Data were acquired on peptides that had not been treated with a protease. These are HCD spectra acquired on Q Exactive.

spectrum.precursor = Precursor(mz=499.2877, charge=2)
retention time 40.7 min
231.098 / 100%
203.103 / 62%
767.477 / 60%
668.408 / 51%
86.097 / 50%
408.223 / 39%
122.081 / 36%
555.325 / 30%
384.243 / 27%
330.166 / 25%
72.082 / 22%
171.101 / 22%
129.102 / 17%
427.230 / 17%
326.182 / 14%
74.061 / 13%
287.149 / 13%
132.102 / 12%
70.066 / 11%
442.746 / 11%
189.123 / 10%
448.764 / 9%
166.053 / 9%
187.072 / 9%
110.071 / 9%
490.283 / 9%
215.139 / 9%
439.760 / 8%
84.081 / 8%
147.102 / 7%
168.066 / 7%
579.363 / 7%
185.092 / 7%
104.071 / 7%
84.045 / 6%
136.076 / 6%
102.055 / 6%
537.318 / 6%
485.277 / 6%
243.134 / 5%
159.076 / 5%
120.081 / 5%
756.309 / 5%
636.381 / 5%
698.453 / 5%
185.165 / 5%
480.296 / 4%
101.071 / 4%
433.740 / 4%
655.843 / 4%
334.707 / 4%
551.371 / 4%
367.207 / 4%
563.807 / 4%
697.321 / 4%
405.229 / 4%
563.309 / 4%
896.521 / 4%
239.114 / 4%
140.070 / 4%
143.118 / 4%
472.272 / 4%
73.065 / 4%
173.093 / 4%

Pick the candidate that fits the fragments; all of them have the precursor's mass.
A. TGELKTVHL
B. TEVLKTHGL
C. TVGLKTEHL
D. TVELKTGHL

B. How many b and y ions match? 5 for A, 15 for B, 4 for C and 10 for D.

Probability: 0.99
Fragment matches: 72.08 immonium V, 74.06 a1, 84.05 immonium E-H2O, 84.08 immonium K-NH3, 86.10 immonium L/I, 102.06 immonium E, 110.07 immonium H, 132.10 y1, 189.12 y2, 203.10 a2, 231.10 b2, 239.11 int(TH), 326.18 y3, 330.17 b3, 334.71 y6²⁺, 367.21 int(KTH), 384.24 y7²⁺, 405.23 b7²⁺, 427.23 y4, 433.74 b8²⁺, 439.76 y8-H2O²⁺, 448.76 y8²⁺, 480.30 int(LKTH), 490.28 precursor-H2O²⁺, 537.32 y5-H2O, 555.33 y5, 668.41 y6, 767.48 y7, 896.52 y8